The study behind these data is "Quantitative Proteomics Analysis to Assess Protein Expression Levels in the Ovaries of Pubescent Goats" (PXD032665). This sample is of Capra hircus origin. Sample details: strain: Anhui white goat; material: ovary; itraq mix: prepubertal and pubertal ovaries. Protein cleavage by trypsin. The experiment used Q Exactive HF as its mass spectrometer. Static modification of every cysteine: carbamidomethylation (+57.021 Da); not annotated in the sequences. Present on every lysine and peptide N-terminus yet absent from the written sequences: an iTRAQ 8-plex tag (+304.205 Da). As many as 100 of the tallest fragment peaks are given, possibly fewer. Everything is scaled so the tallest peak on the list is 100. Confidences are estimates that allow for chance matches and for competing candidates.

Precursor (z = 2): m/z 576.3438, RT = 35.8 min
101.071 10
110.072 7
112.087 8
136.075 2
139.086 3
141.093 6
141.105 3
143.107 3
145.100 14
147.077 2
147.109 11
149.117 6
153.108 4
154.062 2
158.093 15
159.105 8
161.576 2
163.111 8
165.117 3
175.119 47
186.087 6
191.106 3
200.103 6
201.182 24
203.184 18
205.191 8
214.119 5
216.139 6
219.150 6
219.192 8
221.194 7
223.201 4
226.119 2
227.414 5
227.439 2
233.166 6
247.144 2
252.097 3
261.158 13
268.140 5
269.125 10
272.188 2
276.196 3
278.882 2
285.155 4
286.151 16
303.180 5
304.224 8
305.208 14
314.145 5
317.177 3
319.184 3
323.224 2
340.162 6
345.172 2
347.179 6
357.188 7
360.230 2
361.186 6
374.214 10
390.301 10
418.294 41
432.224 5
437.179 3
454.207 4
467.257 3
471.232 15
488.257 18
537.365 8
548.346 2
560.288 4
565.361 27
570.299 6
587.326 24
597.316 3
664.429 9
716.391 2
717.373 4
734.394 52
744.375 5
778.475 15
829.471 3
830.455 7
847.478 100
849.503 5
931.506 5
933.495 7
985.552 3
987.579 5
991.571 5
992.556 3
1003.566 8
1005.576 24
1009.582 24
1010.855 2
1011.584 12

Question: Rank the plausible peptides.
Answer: LFVNAQR [secure, 99%]

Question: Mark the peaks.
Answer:
101.071: imm. Q
112.087: imm. R-NH3
158.093: y1-NH3
175.119: y1
285.155: internal VNA
286.151: y2-NH3
303.180: y2
314.145: internal NAQ
357.188: y3-NH3
361.186: internal FVN
374.214: y3
390.301: a1
418.294: b1
432.224: internal FVNA
471.232: y4-NH3
488.257: y4
537.365: a2
565.361: b2
570.299: y5-NH3
587.326: y5
664.429: b3
717.373: y6-NH3
734.394: y6
778.475: b4
849.503: b5

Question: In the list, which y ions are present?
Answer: y1, y2, y3, y4, y5 and y6.

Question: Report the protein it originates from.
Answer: Rab3 GTPase-activating protein catalytic subunit (RAB3GAP1, A0A452DRR5), residues 898 to 904; it is shared, with other genes numbering 2.